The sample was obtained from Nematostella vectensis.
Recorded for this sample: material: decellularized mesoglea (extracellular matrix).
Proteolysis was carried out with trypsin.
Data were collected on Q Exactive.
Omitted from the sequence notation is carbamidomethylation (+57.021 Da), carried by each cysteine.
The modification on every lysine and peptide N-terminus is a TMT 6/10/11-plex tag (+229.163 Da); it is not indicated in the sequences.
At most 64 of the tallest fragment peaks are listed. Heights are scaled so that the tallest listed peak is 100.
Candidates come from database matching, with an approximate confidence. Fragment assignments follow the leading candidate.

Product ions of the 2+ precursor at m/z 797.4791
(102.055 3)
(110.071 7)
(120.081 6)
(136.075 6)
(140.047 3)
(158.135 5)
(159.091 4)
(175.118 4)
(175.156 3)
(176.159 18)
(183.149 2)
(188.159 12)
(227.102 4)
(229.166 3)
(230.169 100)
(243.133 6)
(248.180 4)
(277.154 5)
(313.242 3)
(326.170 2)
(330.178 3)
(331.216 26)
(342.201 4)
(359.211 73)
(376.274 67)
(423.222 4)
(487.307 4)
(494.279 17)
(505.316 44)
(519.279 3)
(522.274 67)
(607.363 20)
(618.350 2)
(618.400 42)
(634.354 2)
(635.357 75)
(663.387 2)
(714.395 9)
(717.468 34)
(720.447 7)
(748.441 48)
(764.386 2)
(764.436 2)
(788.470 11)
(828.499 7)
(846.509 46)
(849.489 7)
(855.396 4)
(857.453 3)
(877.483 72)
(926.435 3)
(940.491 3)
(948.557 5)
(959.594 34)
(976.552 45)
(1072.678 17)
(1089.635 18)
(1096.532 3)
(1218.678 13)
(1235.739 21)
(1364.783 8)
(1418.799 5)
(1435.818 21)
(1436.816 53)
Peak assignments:
ion	m/z
y1	376.274
y2	505.316
y3	618.400
y4	717.468
y5	846.509
y6	959.594
y7	1072.678
y8	1235.739
b1	359.211
b2	522.274
b3	635.357
b4	748.441
b5	877.483
b6	976.552
b7	1089.635
b8	1218.678
y2-H2O	487.307
y5-H2O	828.499
a1	331.216
a2	494.279
a3	607.363
a4	720.447
a5	849.489
a6	948.557
precursor-H2O²⁺	788.470
IE internal	243.133
YL internal	277.154
IEV internal	342.201
YLIE internal	519.279
imm E	102.055
imm Y	136.075
whole tag	230.169
Best hit: EYLIEVIEK
How sure: 99%
Competing matches: -
PTMs: only the fixed ones
Elemental formula: C69[13C]8H126N12[15N]2O21
Theoretical neutral mass: 1592.9431 Da
Precursor mass error: +0.3 ppm
Bond coverage: 8 of 8
Protein: Clathrin/coatomer adaptor adaptin-like N-terminal domain-containing protein (NEMVEDRAFT_v1g5735, A7T2V6)
Protein positions: 8-16
Taxon: Nematostella vectensis
Precursor neutral mass: 1592.944 Da
Residues the ladder does not order: none